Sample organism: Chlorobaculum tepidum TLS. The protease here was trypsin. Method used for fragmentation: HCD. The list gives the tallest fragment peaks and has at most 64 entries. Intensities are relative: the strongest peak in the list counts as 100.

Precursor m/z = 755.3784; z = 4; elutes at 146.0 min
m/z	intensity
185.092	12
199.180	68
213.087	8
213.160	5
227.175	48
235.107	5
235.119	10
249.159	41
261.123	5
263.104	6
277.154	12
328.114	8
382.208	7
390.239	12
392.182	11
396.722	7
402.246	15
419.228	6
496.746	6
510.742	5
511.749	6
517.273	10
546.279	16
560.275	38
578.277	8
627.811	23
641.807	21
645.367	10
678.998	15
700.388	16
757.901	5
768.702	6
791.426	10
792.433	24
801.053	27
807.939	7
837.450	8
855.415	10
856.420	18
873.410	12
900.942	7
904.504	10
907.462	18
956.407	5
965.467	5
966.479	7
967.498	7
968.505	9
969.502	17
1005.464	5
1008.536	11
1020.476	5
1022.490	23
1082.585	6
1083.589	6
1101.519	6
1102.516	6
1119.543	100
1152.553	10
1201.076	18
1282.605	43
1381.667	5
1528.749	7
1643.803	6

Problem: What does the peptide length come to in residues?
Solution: A total of 25 residues.

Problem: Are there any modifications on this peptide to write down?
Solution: Modifications to report: none.

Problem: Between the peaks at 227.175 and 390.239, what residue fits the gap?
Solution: Gap 163.064: tyrosine (Y), residue mass 163.063.

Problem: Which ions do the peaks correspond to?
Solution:
  402.246 y3
  517.273 y4
  645.367 y5
  792.433 y6
  396.722 y6(2+)
  907.462 y7
  1022.490 y8
  511.749 y8(2+)
  1119.543 y9
  560.275 y9(2+)
  1282.605 y10
  641.807 y10(2+)
  1381.667 y11
  1528.749 y12
  965.467 y16(2+)
  1152.553 y19(2+)
  768.702 y19(3+)
  1201.076 y20(2+)
  801.053 y20(3+)
  227.175 b2
  390.239 b3
  1005.464 y8-NH3
  1102.516 y9-NH3
  199.180 a2
  185.092 internal DP-CO
  213.087 internal DP
  235.107 internal DF-CO
  249.159 internal IY-CO
  261.123 internal PY
  263.104 internal DF
  277.154 internal IY
  328.114 internal PDD
  392.182 internal YID

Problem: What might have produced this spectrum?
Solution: LIYIDPPYNTGKDFVYPDDFKDNIR - confident

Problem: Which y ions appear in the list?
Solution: y3, y4, y5, y6, y7, y8, y9, y10, y11, y12, y16, y19 and y20.

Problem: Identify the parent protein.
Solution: site-specific DNA-methyltransferase (adenine-specific) (mod, Q8KDY6), residues 123 to 147.